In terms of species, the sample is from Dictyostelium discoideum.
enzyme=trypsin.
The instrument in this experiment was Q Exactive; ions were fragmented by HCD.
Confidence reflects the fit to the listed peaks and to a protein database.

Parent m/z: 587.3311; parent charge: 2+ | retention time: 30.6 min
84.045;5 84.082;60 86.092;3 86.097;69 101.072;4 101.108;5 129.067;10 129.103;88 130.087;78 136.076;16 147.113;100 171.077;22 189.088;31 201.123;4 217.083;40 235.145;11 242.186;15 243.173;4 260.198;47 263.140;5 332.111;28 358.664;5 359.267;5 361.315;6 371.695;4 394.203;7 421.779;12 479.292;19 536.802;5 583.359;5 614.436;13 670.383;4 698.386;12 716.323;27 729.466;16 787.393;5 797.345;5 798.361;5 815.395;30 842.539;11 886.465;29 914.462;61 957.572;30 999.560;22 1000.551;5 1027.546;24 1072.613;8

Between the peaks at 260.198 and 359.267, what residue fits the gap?
With a residue mass of 99.068, valine (V) matches the gap of 99.069.

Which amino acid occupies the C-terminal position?
K = lysine.

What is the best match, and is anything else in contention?
TDDIDRVVLK
Probability: 0.99

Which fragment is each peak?
84.082 immonium K-NH3; 86.097 immonium L/I; 101.108 immonium K; 129.103 y1-H2O; 130.087 y1-NH3; 147.113 y1; 189.088 a2; 217.083 b2; 242.186 y2-H2O; 243.173 y2-NH3; 260.198 y2; 332.111 b3; 358.664 b6++; 359.267 y3; 421.779 y7++; 479.292 y8++; 536.802 y9++; 614.436 y5; 716.323 b6; 729.466 y6; 787.393 a7; 798.361 b7-NH3; 815.395 b7; 886.465 a8; 914.462 b8; 957.572 y8; 1027.546 b9; 1072.613 y9

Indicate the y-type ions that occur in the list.
y1, y2, y3, y5, y6, y7, y8 and y9.

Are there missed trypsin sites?
The number of missed sites is 1: after R6.

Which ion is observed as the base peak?
m/z 147.113 is y1: the last residue (K), charge 1+.

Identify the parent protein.
Leucine-rich repeat-containing protein (DDB_G0293920, Q54B43), residues 76 to 85.